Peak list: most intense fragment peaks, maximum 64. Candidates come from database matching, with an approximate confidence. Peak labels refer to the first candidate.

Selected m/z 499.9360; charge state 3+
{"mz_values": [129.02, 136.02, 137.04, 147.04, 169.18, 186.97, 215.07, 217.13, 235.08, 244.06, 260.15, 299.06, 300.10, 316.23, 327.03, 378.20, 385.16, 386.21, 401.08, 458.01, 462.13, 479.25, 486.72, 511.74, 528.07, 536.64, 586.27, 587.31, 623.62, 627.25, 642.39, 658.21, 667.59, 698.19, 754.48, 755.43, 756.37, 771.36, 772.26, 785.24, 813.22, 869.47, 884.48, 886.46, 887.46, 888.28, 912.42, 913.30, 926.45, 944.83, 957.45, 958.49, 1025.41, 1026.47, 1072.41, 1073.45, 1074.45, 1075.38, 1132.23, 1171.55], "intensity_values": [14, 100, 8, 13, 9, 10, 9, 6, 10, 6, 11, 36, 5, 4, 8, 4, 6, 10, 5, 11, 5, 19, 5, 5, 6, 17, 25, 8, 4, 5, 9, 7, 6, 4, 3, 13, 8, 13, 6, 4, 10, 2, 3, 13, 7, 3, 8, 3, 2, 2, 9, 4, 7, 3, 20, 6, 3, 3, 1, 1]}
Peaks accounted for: y1 +K 147.04, y2 +I 260.15, y5 +LRE 658.21, y6 +L 771.36, y6^2 386.21, y7 +D 886.46, y8 +A 957.45, y8^2 479.25, y9 +D 1072.41, y9^2 536.64, y10 +V 1171.55, y10^2 586.27, b2 +YY 327.03, y1-H2O 129.02, a2 299.06, imm Y 136.02, y6 iso1 772.26, y7 iso1 887.46, y8 iso1 958.49, y9 iso1 1073.45
Peptide candidates:
1. YYVDADLLREIK (99%)
Modifications: none
Calculated monoisotopic mass: 1496.7875 Da
Share of listed intensity explained: 60%
Backbone bonds with an ion: 8 of 11
Precursor neutral mass: 1496.786 Da
Order taken from the database: L8-E10

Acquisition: organism=Xenopus laevis. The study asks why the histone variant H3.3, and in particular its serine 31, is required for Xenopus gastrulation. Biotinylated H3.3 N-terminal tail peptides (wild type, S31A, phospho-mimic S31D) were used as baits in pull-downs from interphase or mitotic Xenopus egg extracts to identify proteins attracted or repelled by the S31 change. The sample: material: egg extract; extract: biotinylated H3.3 N-terminal tail peptide pull-down, streptavidin beads. Peptides were generated by digestion with trypsin. The spectra come from Orbitrap Fusion, and fragmentation was by HCD. Low-resolution MS/MS; allow 0.5 m/z on fragment masses.